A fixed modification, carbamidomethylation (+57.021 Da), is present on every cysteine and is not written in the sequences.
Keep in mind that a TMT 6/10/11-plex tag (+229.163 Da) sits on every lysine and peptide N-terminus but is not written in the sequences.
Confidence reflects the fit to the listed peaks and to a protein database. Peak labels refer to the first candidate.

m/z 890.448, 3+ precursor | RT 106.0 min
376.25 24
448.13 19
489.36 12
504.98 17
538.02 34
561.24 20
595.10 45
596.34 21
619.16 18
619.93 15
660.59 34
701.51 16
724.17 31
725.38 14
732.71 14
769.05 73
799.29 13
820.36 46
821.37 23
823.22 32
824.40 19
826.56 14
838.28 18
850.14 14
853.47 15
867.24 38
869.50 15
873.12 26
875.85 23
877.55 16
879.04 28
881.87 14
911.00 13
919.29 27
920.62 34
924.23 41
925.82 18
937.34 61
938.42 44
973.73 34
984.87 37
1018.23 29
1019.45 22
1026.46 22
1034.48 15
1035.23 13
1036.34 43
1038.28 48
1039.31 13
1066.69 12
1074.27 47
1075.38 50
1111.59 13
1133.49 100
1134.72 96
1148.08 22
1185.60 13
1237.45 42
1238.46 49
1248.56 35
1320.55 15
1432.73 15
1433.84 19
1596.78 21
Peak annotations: {"538.02": "y4", "595.10": "y5", "724.17": "y6", "823.22": "y7", "937.34": "y8", "1074.27": "y9", "1237.45": "y10", "619.16": "y10^2", "769.05": "y12^2", "826.56": "y13^2", "875.85": "y14^2", "925.82": "y15^2", "1026.46": "y17^2", "1111.59": "y19^2", "448.13": "b2", "561.24": "b3", "820.36": "b6", "1133.49": "b9", "660.59": "b10^2", "1432.73": "b11", "924.23": "b14^2", "1038.28": "b16^2", "1066.69": "b17^2", "1248.56": "b20^2", "919.29": "b7 or y8-18", "821.37": "b6 M+1", "824.40": "y7 M+1", "938.42": "y8 M+1"}
Call: AFIGSDVVDWLYHNVEGFTDR - 99%
Modifications: only the fixed ones | Elemental formula: C120[13C]4H178N29[15N]O36 | Theoretical neutral mass: 2668.3125 Da | Explained intensity: 52% | Cleavages seen: 16 of 20 | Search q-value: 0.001 | Source protein: Segment polarity protein dishevelled homolog DVL-3 (DVL3, Q92997) | Location: 441-461 | Taxon: Homo sapiens | Neutral mass: 2668.322 Da | Residues the ladder does not order: A1-F2, S5-D6, F18-D20

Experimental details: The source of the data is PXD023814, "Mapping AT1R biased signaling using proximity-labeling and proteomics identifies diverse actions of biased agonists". Derived from Homo sapiens. Conditions of this sample: material: cells (streptavidin-enriched proximity-labeled proteins); genotype: doxycycline-inducible AT1R-APEX overexpression; extract: biotin-streptavidin enrichment; method: TMT multiplexed labeling, Orbitrap. The proteins were cleaved with trypsin. The fragmentation method was CID. The fragment scans are low resolution (about ±0.5 m/z).